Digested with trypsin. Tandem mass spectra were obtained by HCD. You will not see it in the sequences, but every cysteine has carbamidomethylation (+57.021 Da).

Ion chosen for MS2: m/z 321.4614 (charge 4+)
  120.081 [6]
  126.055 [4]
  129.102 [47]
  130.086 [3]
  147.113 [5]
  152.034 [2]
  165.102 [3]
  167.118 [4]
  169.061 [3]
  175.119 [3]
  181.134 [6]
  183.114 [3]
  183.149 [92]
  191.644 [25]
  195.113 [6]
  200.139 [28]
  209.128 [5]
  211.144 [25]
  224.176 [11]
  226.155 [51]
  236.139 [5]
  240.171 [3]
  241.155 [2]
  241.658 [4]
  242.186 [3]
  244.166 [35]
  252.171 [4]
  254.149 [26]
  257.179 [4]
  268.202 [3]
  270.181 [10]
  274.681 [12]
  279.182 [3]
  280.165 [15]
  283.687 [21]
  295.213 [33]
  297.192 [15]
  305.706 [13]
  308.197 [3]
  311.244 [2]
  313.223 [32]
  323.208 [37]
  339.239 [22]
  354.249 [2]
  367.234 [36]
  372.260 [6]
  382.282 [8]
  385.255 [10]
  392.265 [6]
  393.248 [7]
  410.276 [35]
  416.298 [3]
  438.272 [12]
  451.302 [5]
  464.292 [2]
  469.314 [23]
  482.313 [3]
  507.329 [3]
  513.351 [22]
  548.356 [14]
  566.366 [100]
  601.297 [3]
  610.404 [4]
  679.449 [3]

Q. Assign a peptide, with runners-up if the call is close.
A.
  AKIPPPLPPKPK | 0.99

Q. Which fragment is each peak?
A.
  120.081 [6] ?
  126.055 [4] ?
  129.102 [47] y1-H2O
  130.086 [3] y1-NH3
  147.113 [5] y1
  152.034 [2] ?
  165.102 [3] ?
  167.118 [4] ?
  169.061 [3] ?
  175.119 [3] ?
  181.134 [6] ?
  183.114 [3] b2-NH3
  183.149 [92] ?
  191.644 [25] ?
  195.113 [6] ?
  200.139 [28] b2
  209.128 [5] ?
  211.144 [25] ?
  224.176 [11] ?
  226.155 [51] y2-H2O
  236.139 [5] ?
  240.171 [3] ?
  241.155 [2] ?
  241.658 [4] ?
  242.186 [3] ?
  244.166 [35] y2
  252.171 [4] ?
  254.149 [26] ?
  257.179 [4] ?
  268.202 [3] ?
  270.181 [10] ?
  274.681 [12] ?
  279.182 [3] ?
  280.165 [15] ?
  283.687 [21] y5++
  295.213 [33] b3-H2O
  297.192 [15] ?
  305.706 [13] ?
  308.197 [3] internal IPP
  311.244 [2] ?
  313.223 [32] b3
  323.208 [37] internal PPK
  339.239 [22] internal KIP
  354.249 [2] y3-H2O
  367.234 [36] ?
  372.260 [6] y3
  382.282 [8] a4
  385.255 [10] ?
  392.265 [6] b4-H2O
  393.248 [7] b4-NH3
  410.276 [35] b4
  416.298 [3] ?
  438.272 [12] ?
  451.302 [5] y4-H2O
  464.292 [2] ?
  469.314 [23] y4
  482.313 [3] ?
  507.329 [3] b5
  513.351 [22] ?
  548.356 [14] ?
  566.366 [100] y5
  601.297 [3] ?
  610.404 [4] ?
  679.449 [3] y6

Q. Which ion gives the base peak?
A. The ion at m/z 566.366 is y5, corresponding to the last 5 residues (PPKPK), charge 1+.